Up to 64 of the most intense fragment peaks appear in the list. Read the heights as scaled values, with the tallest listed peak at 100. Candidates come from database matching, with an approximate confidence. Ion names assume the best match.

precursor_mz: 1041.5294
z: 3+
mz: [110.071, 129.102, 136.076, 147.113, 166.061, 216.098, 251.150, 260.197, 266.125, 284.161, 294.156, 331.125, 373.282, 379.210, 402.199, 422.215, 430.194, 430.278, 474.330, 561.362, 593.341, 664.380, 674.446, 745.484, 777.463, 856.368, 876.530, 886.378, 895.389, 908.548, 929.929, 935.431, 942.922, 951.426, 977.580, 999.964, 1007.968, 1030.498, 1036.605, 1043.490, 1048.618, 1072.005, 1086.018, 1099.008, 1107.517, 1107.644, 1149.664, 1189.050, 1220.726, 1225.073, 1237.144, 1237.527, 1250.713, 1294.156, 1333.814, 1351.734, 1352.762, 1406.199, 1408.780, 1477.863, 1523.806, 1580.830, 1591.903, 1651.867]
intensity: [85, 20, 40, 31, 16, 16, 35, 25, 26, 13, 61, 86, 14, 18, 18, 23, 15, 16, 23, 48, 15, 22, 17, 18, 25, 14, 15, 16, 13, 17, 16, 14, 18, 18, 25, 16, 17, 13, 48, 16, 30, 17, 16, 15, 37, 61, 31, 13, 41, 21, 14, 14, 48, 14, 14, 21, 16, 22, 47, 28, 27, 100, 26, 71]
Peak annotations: none
Interpretation: no confident match
Neutral mass: 3121.566 Da

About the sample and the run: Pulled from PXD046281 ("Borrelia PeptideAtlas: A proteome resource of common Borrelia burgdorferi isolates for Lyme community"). Derived from Borreliella burgdorferi. Conditions of this sample: run type: fraction series; strain: B31-5A4; extract: total proteome, high pH reversed-phase fractionation; fraction: fraction 11.